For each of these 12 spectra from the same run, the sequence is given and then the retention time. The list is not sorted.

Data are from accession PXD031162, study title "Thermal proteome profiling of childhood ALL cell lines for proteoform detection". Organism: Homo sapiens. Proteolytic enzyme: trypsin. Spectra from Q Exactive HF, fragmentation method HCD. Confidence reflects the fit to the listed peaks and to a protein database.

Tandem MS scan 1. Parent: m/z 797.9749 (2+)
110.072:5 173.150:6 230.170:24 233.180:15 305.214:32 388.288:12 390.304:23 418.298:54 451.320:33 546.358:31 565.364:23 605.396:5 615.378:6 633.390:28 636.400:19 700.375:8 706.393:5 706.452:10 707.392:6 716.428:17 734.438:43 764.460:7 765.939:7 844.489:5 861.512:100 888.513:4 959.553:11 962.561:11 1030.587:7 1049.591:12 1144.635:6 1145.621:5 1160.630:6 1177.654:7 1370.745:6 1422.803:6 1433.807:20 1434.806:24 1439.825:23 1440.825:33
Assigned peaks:
m/z 451.320: y1
m/z 565.364: y2
m/z 636.400: y3
m/z 764.460: y5
m/z 861.512: y6
m/z 962.561: y7
m/z 1049.591: y8
m/z 1177.654: y9
m/z 418.298: b1
m/z 546.358: b2
m/z 633.390: b3
m/z 734.438: b4
m/z 888.513: b6
m/z 959.553: b7
m/z 1030.587: b8
m/z 1144.635: b9
m/z 844.489: y6-NH3
m/z 1160.630: y9-NH3
m/z 615.378: b3-H2O
m/z 716.428: b4-H2O
m/z 390.304: a1
m/z 605.396: a3
m/z 305.214: tag ion
Proposed peptides:
- [TMTpro]-LQSTPGAANK[TMTpro] - 0.99
RT (min): 27.4

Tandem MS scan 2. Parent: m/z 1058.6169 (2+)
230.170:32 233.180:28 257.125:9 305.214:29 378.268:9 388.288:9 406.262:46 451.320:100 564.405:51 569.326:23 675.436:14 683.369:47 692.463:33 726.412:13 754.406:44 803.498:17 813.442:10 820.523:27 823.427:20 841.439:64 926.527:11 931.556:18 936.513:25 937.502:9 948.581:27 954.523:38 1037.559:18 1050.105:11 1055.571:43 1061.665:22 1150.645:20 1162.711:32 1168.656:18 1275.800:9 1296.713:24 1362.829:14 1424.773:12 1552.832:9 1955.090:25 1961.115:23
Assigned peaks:
m/z 451.320: y1
m/z 564.405: y2
m/z 692.463: y3
m/z 820.523: y4
m/z 948.581: y5
m/z 1061.665: y6
m/z 1162.711: y7
m/z 1275.800: y8
m/z 1362.829: y9
m/z 406.262: b1
m/z 569.326: b2
m/z 683.369: b3
m/z 754.406: b4
m/z 841.439: b5
m/z 954.523: b6
m/z 1055.571: b7
m/z 1168.656: b8
m/z 1296.713: b9
m/z 1424.773: b10
m/z 1552.832: b11
m/z 675.436: y3-NH3
m/z 803.498: y4-NH3
m/z 931.556: y5-NH3
m/z 823.427: b5-H2O
m/z 936.513: b6-H2O
m/z 937.502: b6-NH3
m/z 1037.559: b7-H2O
m/z 1150.645: b8-H2O
m/z 378.268: a1
m/z 726.412: a4
m/z 813.442: a5
m/z 926.527: a6
m/z 1050.105: prec-NH3 2+
m/z 257.125: int(QQ)
m/z 305.214: tag ion
Proposed peptides:
- [TMTpro]-TYNASITLQQQLK[TMTpro] - 0.99
RT (min): 39.8

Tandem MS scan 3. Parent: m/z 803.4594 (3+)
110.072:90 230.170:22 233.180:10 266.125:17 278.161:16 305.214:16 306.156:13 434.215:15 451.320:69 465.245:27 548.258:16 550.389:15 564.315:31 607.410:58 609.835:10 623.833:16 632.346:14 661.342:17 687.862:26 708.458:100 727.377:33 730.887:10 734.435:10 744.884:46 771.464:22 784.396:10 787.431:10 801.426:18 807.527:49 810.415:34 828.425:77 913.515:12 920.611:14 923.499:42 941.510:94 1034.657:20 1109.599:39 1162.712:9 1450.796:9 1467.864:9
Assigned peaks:
m/z 451.320: y1
m/z 550.389: y2
m/z 607.410: y3
m/z 708.458: y4
m/z 807.527: y5
m/z 920.611: y6
m/z 1034.657: y7
m/z 1162.712: y8
m/z 1467.864: y11
m/z 734.435: y11 2+
m/z 465.245: b1
m/z 564.315: b2
m/z 727.377: b3
m/z 828.425: b4
m/z 941.510: b5
m/z 1109.599: b7
m/z 623.833: b8 2+
m/z 687.862: b9 2+
m/z 744.884: b10 2+
m/z 801.426: b11 2+
m/z 810.415: b4-H2O
m/z 923.499: b5-H2O
m/z 913.515: a5
m/z 266.125: int(HQ)
m/z 306.156: int(PAH)
m/z 434.215: int(PAHQ)
m/z 548.258: int(PAHQN)
m/z 661.342: int(PAHQNL)
m/z 110.072: imm H
m/z 305.214: tag ion
Proposed peptides:
- [TMTpro]-C[Carbamidomethyl]VYTIPAHQNLVTGVK[TMTpro] - 0.99
RT (min): 37.1

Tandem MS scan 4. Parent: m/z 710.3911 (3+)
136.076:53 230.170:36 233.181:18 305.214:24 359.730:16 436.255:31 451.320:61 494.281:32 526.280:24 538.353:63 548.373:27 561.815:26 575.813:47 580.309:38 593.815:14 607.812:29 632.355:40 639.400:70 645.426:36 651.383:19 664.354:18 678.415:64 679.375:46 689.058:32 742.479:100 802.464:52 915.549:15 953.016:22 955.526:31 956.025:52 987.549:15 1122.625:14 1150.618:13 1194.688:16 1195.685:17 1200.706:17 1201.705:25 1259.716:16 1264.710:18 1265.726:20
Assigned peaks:
m/z 451.320: y1
m/z 538.353: y2
m/z 639.400: y3
m/z 802.464: y4
m/z 915.549: y5
m/z 526.280: b6 2+
m/z 607.812: b7 2+
m/z 664.354: b8 2+
m/z 987.549: b6-CH4SO
m/z 1150.618: b7-CH4SO
m/z 689.058: prec-CH4SO 3+
m/z 136.076: imm Y
m/z 305.214: tag ion
Proposed peptides:
- [TMTpro]-REM[Oxidation]VSQYLYTSK[TMTpro] - 0.99
RT (min): 30.7

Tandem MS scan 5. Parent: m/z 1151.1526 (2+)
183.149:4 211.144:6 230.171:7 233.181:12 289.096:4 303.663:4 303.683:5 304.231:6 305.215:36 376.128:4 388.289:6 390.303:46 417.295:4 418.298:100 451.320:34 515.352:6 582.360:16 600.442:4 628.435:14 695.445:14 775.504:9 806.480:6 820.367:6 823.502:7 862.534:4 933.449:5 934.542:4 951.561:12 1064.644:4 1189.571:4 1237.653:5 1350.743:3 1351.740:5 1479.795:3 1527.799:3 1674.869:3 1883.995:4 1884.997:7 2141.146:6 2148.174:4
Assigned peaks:
m/z 451.320: y1
m/z 582.360: y2
m/z 695.445: y3
m/z 823.502: y4
m/z 951.561: y5
m/z 1064.644: y6
m/z 1883.995: y13
m/z 418.298: b1
m/z 515.352: b2
m/z 628.435: b3
m/z 775.504: b4
m/z 862.534: b5
m/z 1237.653: b8
m/z 1350.743: b9
m/z 806.480: y4-NH3
m/z 934.542: y5-NH3
m/z 390.303: a1
m/z 600.442: a3
m/z 183.149: int(PL-CO)
m/z 211.144: int(PL)
m/z 289.096: int(C[Carbamidomethyl]Q)
m/z 376.128: int(SC[Carbamidomethyl]Q)
m/z 305.215: tag ion
m/z 1351.740: b9 M+1
m/z 1884.997: y13 M+1
Proposed peptides:
- [TMTpro]-LPLFSSC[Carbamidomethyl]QIQQLMK[TMTpro] - 0.99
RT (min): 55.0

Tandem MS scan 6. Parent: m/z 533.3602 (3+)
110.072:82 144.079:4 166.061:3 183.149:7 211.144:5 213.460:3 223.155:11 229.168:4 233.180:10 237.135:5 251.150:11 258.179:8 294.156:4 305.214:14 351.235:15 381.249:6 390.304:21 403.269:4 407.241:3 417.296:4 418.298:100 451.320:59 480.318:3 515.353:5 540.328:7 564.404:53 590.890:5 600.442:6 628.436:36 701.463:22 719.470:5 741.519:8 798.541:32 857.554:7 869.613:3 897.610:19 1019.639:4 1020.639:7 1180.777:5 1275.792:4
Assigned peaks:
m/z 451.320: y1
m/z 564.404: y2
m/z 701.463: y3
m/z 351.235: y3 2+
m/z 857.554: y5
m/z 1180.777: y8
m/z 590.890: y8 2+
m/z 418.298: b1
m/z 515.353: b2
m/z 628.436: b3
m/z 741.519: b4
m/z 798.541: b5
m/z 897.610: b6
m/z 390.304: a1
m/z 600.442: a3
m/z 869.613: a6
m/z 183.149: int(PI-CO)
m/z 211.144: int(PI)
m/z 223.155: int(HL-CO)
m/z 237.135: int(VH)
m/z 251.150: int(HL)
m/z 294.156: int(GVH)
m/z 381.249: int(PILG)
m/z 407.241: int(LGVH)
m/z 480.318: int(PILGV)
m/z 110.072: imm H
m/z 305.214: tag ion
Proposed peptides:
- [TMTpro]-IPILGVHLK[TMTpro] - 0.99
RT (min): 45.7

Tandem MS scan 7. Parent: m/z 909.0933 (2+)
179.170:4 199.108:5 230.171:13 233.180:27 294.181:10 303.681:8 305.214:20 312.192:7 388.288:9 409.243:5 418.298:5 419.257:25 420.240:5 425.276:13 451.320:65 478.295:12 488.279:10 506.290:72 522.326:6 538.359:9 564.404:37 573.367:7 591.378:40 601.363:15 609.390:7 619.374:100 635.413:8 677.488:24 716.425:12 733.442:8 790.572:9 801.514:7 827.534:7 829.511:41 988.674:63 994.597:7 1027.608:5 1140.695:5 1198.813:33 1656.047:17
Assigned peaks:
m/z 451.320: y1
m/z 564.404: y2
m/z 677.488: y3
m/z 790.572: y4
m/z 988.674: y6
m/z 1198.813: y8
m/z 419.257: b1
m/z 506.290: b2
m/z 619.374: b3
m/z 716.425: b4
m/z 829.511: b5
m/z 1027.608: b7
m/z 1140.695: b8
m/z 488.279: b2-H2O
m/z 601.363: b3-H2O
m/z 478.295: a2
m/z 591.378: a3
m/z 801.514: a5
m/z 199.108: int(PT)
m/z 294.181: int(IPT-H2O)
m/z 312.192: int(IPT)
m/z 409.243: int(PIPT)
m/z 425.276: int(IPTI)
m/z 522.326: int(PIPTI)
m/z 538.359: int(PTIII)
m/z 635.413: int(PIPTII)
m/z 305.214: tag ion
Proposed peptides:
- [TMTpro]-NSIPIPTIIIK[TMTpro] - 0.99
RT (min): 53.0

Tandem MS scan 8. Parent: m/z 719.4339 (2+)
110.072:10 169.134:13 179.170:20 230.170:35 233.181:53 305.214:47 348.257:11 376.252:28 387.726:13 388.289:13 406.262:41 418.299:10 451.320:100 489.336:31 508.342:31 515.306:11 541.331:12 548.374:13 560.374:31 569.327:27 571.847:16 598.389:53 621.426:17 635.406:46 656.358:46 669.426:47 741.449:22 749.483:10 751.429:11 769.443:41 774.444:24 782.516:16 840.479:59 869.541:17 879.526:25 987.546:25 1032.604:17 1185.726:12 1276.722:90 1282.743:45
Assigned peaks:
m/z 451.320: y1
m/z 598.389: y2
m/z 669.426: y3
m/z 782.516: y4
m/z 869.541: y5
m/z 1032.604: y6
m/z 406.262: b1
m/z 569.327: b2
m/z 656.358: b3
m/z 769.443: b4
m/z 840.479: b5
m/z 987.546: b6
m/z 751.429: b4-H2O
m/z 541.331: a2
m/z 741.449: a4
m/z 305.214: tag ion
Proposed peptides:
- [TMTpro]-TYSLAFK[TMTpro] - 0.99
RT (min): 40.1

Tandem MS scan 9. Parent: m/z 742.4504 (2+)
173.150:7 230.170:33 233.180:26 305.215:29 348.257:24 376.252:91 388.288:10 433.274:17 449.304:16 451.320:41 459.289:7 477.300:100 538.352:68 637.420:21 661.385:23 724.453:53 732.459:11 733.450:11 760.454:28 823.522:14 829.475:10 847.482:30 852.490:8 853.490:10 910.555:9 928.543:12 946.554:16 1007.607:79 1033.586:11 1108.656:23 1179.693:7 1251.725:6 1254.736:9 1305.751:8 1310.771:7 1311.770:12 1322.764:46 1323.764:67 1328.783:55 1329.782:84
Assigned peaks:
m/z 451.320: y1
m/z 538.352: y2
m/z 637.420: y3
m/z 724.453: y4
m/z 823.522: y5
m/z 910.555: y6
m/z 1007.607: y7
m/z 1108.656: y8
m/z 376.252: b1
m/z 477.300: b2
m/z 661.385: b4
m/z 760.454: b5
m/z 847.482: b6
m/z 946.554: b7
m/z 1033.586: b8
m/z 459.289: b2-H2O
m/z 829.475: b6-H2O
m/z 928.543: b7-H2O
m/z 348.257: a1
m/z 449.304: a2
m/z 732.459: a5
m/z 733.450: prec-H2O 2+
m/z 305.215: tag ion
Proposed peptides:
- [TMTpro]-ATPSVSVSK[TMTpro] - 0.99
RT (min): 30.0

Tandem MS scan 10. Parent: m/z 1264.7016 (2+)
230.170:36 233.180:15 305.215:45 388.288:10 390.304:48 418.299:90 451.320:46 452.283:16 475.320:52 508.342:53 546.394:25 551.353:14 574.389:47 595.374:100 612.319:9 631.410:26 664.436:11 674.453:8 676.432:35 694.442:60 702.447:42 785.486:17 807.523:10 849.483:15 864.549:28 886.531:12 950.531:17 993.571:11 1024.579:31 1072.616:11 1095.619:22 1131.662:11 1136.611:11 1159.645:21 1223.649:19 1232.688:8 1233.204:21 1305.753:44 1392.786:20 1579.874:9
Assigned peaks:
m/z 451.320: y1
m/z 508.342: y2
m/z 595.374: y3
m/z 694.442: y4
m/z 807.523: y5
m/z 864.549: y6
m/z 1024.579: y7
m/z 1095.619: y8
m/z 1305.753: y10
m/z 1392.786: y11
m/z 418.299: b1
m/z 475.320: b2
m/z 574.389: b3
m/z 631.410: b4
m/z 702.447: b5
m/z 849.483: b6
m/z 950.531: b7
m/z 1136.611: b8
m/z 1223.649: b9
m/z 676.432: y4-H2O
m/z 785.486: b6-CH4SO
m/z 886.531: b7-CH4SO
m/z 1072.616: b8-CH4SO
m/z 1159.645: b9-CH4SO
m/z 390.304: a1
m/z 546.394: a3
m/z 674.453: a5
m/z 612.319: int(PLAC[Carbamidomethyl]GI)
m/z 305.215: tag ion
Proposed peptides:
- [TMTpro]-IGVGAM[Oxidation]TWSPLAC[Carbamidomethyl]GIVSGK[TMTpro] - 0.99
RT (min): 51.3

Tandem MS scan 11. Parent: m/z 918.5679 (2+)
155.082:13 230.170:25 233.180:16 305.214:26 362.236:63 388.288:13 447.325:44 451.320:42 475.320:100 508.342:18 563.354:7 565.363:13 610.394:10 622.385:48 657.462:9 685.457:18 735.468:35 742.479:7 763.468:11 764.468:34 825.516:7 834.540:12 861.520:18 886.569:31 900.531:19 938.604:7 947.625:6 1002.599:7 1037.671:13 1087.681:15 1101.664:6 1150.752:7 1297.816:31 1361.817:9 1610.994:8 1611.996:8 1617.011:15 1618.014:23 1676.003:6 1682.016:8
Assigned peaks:
m/z 451.320: y1
m/z 565.363: y2
m/z 622.385: y3
m/z 735.468: y4
m/z 834.540: y5
m/z 947.625: y6
m/z 1361.817: y10
m/z 362.236: b1
m/z 475.320: b2
m/z 685.457: b4
m/z 742.479: b5
m/z 1002.599: b7
m/z 1101.664: b8
m/z 1087.681: y8-CH4SO
m/z 1297.816: y10-CH4SO
m/z 825.516: b6-CH4SO
m/z 938.604: b7-CH4SO
m/z 1037.671: b8-CH4SO
m/z 1150.752: b9-CH4SO
m/z 447.325: a2
m/z 657.462: a4
m/z 886.569: prec-CH4SO 2+
m/z 305.214: tag ion
Proposed peptides:
- [TMTpro]-GIPIGM[Oxidation]LVLGNK[TMTpro] - 0.99
RT (min): 50.2

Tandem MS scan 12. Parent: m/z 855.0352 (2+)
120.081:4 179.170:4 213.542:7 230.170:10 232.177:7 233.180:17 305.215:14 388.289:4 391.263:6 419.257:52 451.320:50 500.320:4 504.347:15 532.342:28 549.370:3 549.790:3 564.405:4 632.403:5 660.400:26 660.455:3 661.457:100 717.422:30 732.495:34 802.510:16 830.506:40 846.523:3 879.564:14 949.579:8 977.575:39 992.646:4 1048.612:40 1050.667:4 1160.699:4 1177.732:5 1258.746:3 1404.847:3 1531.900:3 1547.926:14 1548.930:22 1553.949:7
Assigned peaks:
m/z 451.320: y1
m/z 564.405: y2
m/z 661.457: y3
m/z 732.495: y4
m/z 879.564: y5
m/z 992.646: y6
m/z 1177.732: y8
m/z 419.257: b1
m/z 532.342: b2
m/z 660.400: b3
m/z 717.422: b4
m/z 830.506: b5
m/z 977.575: b6
m/z 1048.612: b7
m/z 1258.746: b9
m/z 1160.699: y8-NH3
m/z 391.263: a1
m/z 504.347: a2
m/z 632.403: a3
m/z 802.510: a5
m/z 949.579: a6
m/z 846.523: prec-NH3 2+
m/z 120.081: imm F
m/z 305.215: tag ion
Proposed peptides:
- [TMTpro]-NIQGLFAPLK[TMTpro] - 0.99
RT (min): 50.0